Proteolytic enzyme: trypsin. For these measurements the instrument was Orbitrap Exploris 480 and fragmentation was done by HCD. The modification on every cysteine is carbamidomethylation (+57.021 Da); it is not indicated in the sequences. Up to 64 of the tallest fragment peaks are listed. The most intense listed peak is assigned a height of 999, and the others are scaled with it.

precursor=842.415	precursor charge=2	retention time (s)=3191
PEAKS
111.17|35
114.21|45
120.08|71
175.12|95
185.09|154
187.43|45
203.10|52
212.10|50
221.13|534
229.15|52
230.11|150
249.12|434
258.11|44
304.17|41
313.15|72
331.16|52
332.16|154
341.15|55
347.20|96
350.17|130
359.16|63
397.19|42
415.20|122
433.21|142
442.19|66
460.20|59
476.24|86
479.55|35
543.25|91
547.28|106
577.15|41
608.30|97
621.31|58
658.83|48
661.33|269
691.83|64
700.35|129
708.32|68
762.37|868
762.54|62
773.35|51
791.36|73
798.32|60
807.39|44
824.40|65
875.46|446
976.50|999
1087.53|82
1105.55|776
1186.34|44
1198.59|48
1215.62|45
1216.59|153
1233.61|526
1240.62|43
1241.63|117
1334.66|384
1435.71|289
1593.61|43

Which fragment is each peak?
175.12	y1 +R
347.20	y3 +TA
476.24	y4 +E
547.28	y5 +A
661.33	y6 +N
762.37	y7 +T
875.46	y8 +I
976.50	y9 +T
1105.55	y10 +E
1233.61	y11 +Q
1334.66	y12 +T
1435.71	y13 +T
249.12	b2 +TF
350.17	b3 +T
708.32	b6 +TQE
1087.53	y10-18
1215.62	y11-18
1216.59	y11-17
608.30	y11-18^2+
658.83	y12-18^2+
332.16	b3-18
433.21	b4-18
791.36	b7-18
221.13	a2
185.09	TT-18 internal
203.10	TT internal
212.10	TQ-18 internal
230.11	TQ internal
258.11	QE internal
313.15	TTQ-18 internal
331.16	TTQ internal
341.15	TQE-18 internal
359.16	TQE internal
460.20	TTQE internal
120.08	imm(F)

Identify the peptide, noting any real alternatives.
TFTTQETITNAETAR (confidence 0.99)